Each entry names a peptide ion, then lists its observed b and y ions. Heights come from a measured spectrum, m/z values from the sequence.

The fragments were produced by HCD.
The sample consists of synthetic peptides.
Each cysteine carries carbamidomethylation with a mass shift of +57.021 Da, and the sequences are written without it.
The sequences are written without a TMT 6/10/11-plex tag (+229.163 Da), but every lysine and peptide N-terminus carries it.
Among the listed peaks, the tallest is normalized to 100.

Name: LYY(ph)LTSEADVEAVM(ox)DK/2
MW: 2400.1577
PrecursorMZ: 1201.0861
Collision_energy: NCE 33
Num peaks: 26
343.254 51 b1
376.276 100 y1
491.303 22 y2
506.318 32 b2
638.338 16 y3
737.406 9 y4
749.347 28 b3
808.444 16 y5
862.431 33 b4
937.486 12 y6
963.479 19 b5
1036.555 17 y7
1050.511 5 b6
1151.582 16 y8
1179.554 25 b7
1222.619 12 y9
1250.591 13 b8
1351.661 4 y10
1365.618 31 b9
1438.693 13 y11
1464.686 12 b10
1539.741 12 y12
1593.729 15 b11
1652.825 5 y13
1664.766 11 b12
1763.834 11 b13

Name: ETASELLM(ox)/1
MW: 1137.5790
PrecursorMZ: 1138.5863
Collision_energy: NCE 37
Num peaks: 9
166.053 7 y1
279.137 2 y2
359.213 52 b1
460.260 47 b2
531.298 38 b3
618.330 48 b4
747.372 100 b5
860.456 32 b6
973.540 3 b7

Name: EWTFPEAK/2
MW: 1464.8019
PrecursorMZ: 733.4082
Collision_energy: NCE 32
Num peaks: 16
337.208 2 y4++
359.213 46 b1
376.276 17 y1
410.742 1 y5++
447.313 27 y2
545.292 27 b2
576.355 4 y3
646.340 37 b3
673.408 100 y4
793.408 45 b4
820.477 30 y5
890.461 2 b5
921.524 26 y6
1019.504 15 b6
1090.541 9 b7
1107.604 29 y7

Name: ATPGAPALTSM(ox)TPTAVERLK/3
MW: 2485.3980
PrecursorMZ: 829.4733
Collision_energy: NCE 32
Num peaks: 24
301.207 41 b1
323.234 24 y3++
376.276 21 y1
402.255 100 b2
472.808 7 y6++
489.360 7 y2
556.329 7 b4
571.858 52 y8++
622.382 10 y9++
627.366 66 b5
645.461 3 y3
695.900 3 y10++
739.416 10 y11++
774.503 3 y4
789.940 10 y12++
795.456 28 b7
846.482 3 y13++
908.540 14 b8
930.527 24 y15++
1009.588 10 b9
1043.082 34 y18++
1093.606 10 y19++
1142.709 31 y8
1243.757 7 y9

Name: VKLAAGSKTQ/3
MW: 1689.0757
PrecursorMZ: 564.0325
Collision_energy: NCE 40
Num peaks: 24
147.076 30 y1
248.124 17 y2
329.239 48 b1
343.752 65 b2++
400.294 81 b3++
435.812 100 b4++
471.331 41 b5++
499.842 20 b6++
543.358 30 b7++
605.382 15 y3
681.429 57 y9++
686.497 18 b2
692.414 25 y4
721.987 14 b8++
749.435 58 y5
799.581 15 b3
820.473 68 y6
870.618 14 b4
891.510 51 y7
941.655 11 b5
998.676 11 b6
1004.594 24 y8
1085.708 8 b7
1361.852 12 y9

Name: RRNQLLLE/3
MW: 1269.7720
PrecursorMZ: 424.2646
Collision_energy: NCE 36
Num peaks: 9
148.060 51 y1
261.145 13 y2
271.690 4 b2++
328.711 20 b3++
392.741 68 b4++
449.283 100 b5++
505.825 65 b6++
562.367 6 b7++
897.558 8 b5

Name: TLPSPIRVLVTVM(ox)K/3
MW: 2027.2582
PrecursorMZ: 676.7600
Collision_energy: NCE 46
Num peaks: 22
331.218 100 b1
376.276 45 y1
444.302 76 b2
497.816 20 b7++
523.311 5 y2
541.355 4 b3
547.350 8 b8++
603.892 13 b9++
628.387 78 b4
653.426 9 b10++
703.950 9 b11++
723.427 2 y4
744.463 3 y11++
753.484 4 b12++
822.496 2 y5
838.524 12 b6
935.580 4 y6
1034.648 16 y7
1190.749 2 y8
1305.846 3 b10
1406.893 3 b11
1652.997 11 b13

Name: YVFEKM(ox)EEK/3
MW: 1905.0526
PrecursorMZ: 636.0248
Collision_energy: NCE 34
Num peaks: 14
376.276 57 y1
393.234 100 b1
492.302 66 b2
505.318 51 y2
563.339 70 b5++
569.831 37 y5++
634.361 53 y3
639.370 28 b3
701.378 18 b7++
707.886 43 y7++
757.420 29 y8++
765.899 18 b8++
768.413 46 b4
1530.791 6 b8

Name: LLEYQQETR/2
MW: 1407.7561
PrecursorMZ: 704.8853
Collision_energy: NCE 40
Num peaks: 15
175.119 58 y1
276.167 100 y2
343.254 78 b1
405.209 7 y3
456.338 38 b2
533.268 8 y4
585.381 89 b3
661.326 6 y5
748.444 32 b4
824.390 24 y6
876.503 21 b5
953.432 13 y7
1004.561 7 b6
1066.516 21 y8
1133.604 4 b7